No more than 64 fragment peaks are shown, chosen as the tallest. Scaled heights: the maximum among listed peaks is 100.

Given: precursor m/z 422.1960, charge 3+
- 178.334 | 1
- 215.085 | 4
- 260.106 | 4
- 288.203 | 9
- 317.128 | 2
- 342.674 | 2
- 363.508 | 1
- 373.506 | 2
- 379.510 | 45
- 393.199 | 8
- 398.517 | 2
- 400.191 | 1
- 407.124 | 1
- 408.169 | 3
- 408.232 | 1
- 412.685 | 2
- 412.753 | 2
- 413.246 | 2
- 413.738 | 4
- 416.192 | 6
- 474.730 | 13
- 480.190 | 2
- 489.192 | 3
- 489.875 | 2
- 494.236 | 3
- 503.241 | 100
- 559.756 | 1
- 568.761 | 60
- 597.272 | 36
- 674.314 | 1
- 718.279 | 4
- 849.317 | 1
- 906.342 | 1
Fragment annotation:
288.203: y2
342.674: y6++
393.199: y7++
474.730: y8++
503.241: y9++
568.761: y10++
379.510: y10+++
597.272: y11++
398.517: y11+++
260.106: b3
317.128: b4
480.190: b5
489.192: b10++
494.236: y9-H2O++
559.756: y10-H2O++
416.192: precursor-H2O+++
Peptide: AGMGYTGSHDLR [99%]
Modifications: none
Elemental formula: C52H81N17O18S
Explained intensity: 90%
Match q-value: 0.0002
From protein: Inosine-5'-monophosphate dehydrogenase (guaB, P65169)
Position in protein: 442-453
Residues whose order the peaks leave open: G7-D10, L11-R12

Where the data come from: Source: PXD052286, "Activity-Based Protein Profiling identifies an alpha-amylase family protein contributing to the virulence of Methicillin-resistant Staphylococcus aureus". Derived from Staphylococcus aureus. Sample conditions: strain: USA300 JE2; material: cells; medium: tryptic soy agar with 100 mM MgCl2; time: 24 h growth; extract: streptavidin enrichment of probe-labelled proteins. Protease used: trypsin. Instrument: LTQ Orbitrap; fragmentation: CID.